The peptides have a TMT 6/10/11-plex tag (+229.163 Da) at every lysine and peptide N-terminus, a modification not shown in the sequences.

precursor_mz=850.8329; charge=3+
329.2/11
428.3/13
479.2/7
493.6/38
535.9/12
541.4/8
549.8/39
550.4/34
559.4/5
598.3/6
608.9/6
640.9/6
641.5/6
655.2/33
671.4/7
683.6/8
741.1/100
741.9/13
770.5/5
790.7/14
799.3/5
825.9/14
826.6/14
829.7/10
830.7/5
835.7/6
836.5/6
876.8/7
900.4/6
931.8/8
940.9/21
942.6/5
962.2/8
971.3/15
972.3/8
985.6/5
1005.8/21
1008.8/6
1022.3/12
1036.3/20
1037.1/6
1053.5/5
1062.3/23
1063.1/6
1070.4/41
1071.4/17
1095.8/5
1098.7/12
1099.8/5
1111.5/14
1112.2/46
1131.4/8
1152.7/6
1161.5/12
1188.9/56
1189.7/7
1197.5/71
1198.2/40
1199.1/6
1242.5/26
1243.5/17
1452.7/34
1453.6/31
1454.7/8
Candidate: VVLSKLPIGDVATQYFADR
Probability: 99%
Calculated mass: 2549.4623 Da; Precursor error: +5.7 ppm; Cleavages seen: 18 of 18; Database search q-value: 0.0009; Protein match: T-complex protein 1 subunit eta (CCT7, Q99832); Protein's organism: Homo sapiens; Stretches of unproven order: none
What each peak is:
mz,ion
741.1,b10++
1188.9,b18++
1070.4,y9
549.8,b6++
493.6,b5++
1452.7,y13
655.2,b8++
1453.6,y13 M+1
1242.5,y11
1062.3,y17++
940.9,b14++
1005.8,y16++
1071.4,y9 M+1
1243.5,y11 M+1
971.3,y8
1111.5,y18++
825.9,b12++
790.7,b11++
428.3,b2
1022.3,b15++
535.9,y9++
1098.7,b6
329.2,b1
541.4,b3
1131.4,b17++
931.8,b14-H2O++ or b14-NH3++
962.2,y15++
683.6,b9++
972.3,y8 M+1
876.8,b13++
900.4,y7
598.3,b7++
799.3,y6
1095.8,b16++
1099.8,b6 M+1
985.6,b5

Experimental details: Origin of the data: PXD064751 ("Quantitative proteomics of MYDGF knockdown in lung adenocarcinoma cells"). Derived from Homo sapiens. Digestion enzyme: trypsin. Precursors were fragmented using CID; instrument: Orbitrap Fusion Lumos. Fragment m/z values are accurate only to about 0.5.